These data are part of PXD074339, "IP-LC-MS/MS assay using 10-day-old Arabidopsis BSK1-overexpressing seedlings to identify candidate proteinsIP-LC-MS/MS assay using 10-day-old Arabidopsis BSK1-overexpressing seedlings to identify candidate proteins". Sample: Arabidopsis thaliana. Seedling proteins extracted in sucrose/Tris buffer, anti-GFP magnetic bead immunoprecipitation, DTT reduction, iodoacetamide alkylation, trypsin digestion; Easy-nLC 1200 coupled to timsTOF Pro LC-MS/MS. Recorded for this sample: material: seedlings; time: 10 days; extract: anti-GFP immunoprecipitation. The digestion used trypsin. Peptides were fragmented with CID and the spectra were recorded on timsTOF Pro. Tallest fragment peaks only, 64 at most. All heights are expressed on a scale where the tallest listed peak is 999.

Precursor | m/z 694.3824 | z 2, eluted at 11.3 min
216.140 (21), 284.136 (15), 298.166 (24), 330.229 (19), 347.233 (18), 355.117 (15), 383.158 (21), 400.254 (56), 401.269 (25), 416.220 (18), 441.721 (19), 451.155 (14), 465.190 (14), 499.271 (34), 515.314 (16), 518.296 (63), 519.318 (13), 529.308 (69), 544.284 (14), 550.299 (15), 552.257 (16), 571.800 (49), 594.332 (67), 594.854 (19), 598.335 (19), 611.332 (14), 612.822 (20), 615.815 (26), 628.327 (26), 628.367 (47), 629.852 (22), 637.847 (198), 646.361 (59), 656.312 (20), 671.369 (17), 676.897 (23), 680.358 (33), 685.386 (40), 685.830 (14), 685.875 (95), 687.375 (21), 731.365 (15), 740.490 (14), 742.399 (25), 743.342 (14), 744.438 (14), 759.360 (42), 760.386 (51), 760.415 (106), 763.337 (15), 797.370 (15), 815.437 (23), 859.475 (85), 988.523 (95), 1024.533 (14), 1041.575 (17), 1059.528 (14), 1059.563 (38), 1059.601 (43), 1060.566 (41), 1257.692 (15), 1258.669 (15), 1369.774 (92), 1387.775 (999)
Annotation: 347.233 (y(3)) | 400.254 (b(4)) | 416.220 (int. SKAE) | 518.296 (y(5)) | 529.308 (b(5)) | 571.800 (b(11)^2+) | 594.332 (y(11)^2+) | 611.332 (b(6)-NH3) | 612.822 (b(12)-NH3^2+) | 628.367 (b(6)) | 637.847 (y(12)^2+) | 646.361 (y(6)) | 685.386 (precursor-H2O^2+) | 685.875 (precursor-NH3^2+) | 742.399 (b(7)) | 760.386 (y(7)) | 859.475 (y(8)) | 988.523 (y(9)) | 1024.533 (b(10)-NH3) | 1059.528 (y(10)) | 1387.775 (precursor)
Match: ISKAEVNQGNTVK (near certain, 99%)
Modifications: none; Elemental formula: C58H102N18O21; Precursor mass error: +2.6 ppm; Intensity explained: 67%; Bonds covered: 10 of 12; From protein: Large ribosomal subunit protein uL22c (rpl22, P56795); Neutral mass: 1386.750 Da